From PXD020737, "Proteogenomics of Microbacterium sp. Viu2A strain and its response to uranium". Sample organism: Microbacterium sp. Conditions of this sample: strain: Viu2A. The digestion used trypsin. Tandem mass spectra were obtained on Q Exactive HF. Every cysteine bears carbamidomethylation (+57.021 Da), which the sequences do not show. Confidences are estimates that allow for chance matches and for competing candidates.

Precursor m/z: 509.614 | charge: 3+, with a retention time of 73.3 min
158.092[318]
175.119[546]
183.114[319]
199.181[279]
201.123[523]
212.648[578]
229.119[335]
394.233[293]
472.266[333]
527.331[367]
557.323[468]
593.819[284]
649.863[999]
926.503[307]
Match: LDNAAVGELRELAR [90%]
Modifications: none
Calculated mass: 1525.8213 Da
Matched intensity: 64%
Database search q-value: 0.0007
Observed mass: 1525.820 Da
Annotated peaks: 175.12 (y1), 472.27 (y8 2+), 557.32 (y10 2+), 649.86 (y12 2+), 229.12 (b2), 158.09 (y1-NH3), 926.50 (y8-NH3), 201.12 (a2)